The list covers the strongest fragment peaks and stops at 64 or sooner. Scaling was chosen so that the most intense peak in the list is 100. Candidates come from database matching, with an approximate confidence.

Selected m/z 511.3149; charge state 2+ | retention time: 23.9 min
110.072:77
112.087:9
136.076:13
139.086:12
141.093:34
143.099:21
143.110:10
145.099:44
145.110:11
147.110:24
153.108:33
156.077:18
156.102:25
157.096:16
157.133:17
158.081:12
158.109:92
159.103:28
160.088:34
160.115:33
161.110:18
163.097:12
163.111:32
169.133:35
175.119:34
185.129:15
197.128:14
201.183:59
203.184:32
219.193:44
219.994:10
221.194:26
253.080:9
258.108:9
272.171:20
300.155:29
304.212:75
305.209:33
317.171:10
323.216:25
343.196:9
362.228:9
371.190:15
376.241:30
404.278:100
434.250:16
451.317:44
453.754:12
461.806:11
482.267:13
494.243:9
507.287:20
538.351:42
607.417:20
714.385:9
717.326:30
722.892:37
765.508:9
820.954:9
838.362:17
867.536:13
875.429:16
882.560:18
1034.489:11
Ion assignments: 451.317 -> y(1) +K(+304.21), 538.351 -> y(2) +S, 185.129 -> b(2) +IA, 300.155 -> b(3) +D, 371.190 -> b(4) +A, 157.133 -> a(2), 343.196 -> a(4)
Matches:
- IADAISK(+304.21), likely
Observed mass: 1020.615 Da

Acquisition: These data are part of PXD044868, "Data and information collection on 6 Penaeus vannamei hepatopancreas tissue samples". This one is from Penaeus vannamei. Conditions of this sample: material: hepatopancreas; treatment: white spot syndrome virus infection; time: 12 h post infection. The proteins were cleaved with trypsin. The spectra were recorded on Q Exactive HF.